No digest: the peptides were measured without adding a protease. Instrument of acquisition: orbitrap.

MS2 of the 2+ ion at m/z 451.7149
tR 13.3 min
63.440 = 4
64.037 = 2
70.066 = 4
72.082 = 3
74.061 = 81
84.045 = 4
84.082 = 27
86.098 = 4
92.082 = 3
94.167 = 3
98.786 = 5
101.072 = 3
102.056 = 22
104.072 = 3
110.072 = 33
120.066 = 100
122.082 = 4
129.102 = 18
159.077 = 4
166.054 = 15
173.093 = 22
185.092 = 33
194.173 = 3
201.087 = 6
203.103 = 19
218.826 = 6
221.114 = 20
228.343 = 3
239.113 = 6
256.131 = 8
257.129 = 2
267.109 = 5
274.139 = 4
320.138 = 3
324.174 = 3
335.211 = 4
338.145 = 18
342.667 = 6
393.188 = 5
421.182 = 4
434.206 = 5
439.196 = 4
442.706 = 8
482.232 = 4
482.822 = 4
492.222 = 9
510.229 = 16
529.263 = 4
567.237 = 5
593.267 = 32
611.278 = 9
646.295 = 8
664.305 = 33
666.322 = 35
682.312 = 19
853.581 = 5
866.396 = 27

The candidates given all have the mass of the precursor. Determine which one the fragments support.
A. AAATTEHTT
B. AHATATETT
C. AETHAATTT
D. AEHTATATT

Option D. The b and y ion matches total 3 for A, 3 for B, 6 for C and 8 for D.

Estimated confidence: 0.99
Fragment ions:
m/z 74.06: Imm-T
m/z 84.05: Imm-E-H2O
m/z 102.06: y1-H2O
m/z 110.07: Imm-H
m/z 120.07: y1
m/z 173.09: a2
m/z 201.09: b2
m/z 203.10: y2-H2O
m/z 221.11: y2
m/z 239.11: int(HT)
m/z 267.11: int(EH)
m/z 274.14: y3-H2O
m/z 320.14: b3-H2O
m/z 338.15: b3
m/z 342.67: y7-H2O^2
m/z 421.18: b4-H2O
m/z 439.20: b4
m/z 442.71: precursor-H2O^2
m/z 482.23: a5
m/z 492.22: b5-H2O
m/z 510.23: b5
m/z 593.27: b6-H2O
m/z 611.28: b6
m/z 664.31: b7-H2O
m/z 682.31: b7